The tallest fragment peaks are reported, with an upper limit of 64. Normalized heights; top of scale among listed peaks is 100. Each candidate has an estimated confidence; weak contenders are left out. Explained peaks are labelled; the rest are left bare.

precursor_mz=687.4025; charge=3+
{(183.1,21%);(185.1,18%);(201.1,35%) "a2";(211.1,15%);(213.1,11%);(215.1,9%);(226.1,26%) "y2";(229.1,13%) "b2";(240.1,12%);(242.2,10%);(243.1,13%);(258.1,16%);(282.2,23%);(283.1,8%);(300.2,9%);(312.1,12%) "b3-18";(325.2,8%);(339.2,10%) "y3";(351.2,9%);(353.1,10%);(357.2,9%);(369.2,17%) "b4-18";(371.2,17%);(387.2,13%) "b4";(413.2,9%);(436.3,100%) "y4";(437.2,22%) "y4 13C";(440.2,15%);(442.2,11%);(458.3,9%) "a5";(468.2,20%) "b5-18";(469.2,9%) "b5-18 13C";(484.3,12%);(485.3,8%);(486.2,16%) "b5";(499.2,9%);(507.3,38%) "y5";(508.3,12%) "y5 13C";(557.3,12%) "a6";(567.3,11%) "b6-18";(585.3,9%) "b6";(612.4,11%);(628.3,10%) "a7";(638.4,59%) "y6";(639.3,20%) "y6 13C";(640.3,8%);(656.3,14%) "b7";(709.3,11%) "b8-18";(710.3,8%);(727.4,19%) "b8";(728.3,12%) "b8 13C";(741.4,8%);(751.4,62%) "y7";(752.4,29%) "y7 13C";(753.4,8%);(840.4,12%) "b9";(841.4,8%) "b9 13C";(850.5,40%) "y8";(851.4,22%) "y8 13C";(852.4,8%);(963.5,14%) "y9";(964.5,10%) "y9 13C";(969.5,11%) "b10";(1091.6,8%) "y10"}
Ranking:
- EVTGVVAALEQLVLMAPLAK(+8) [99%]
Mods: a heavy SILAC label on K20; Error: +0.7 ppm; Intensity explained: 69%; Cleavages seen: 16 of 19; Residues whose order the peaks leave open: E1-V2, T3-G4, A19-K20

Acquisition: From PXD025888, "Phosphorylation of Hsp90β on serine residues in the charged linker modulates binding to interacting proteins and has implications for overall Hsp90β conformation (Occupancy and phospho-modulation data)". The specimen is from Homo sapiens. Measured on Orbitrap Fusion. Fragment masses are of low resolution, good to about 0.5 m/z.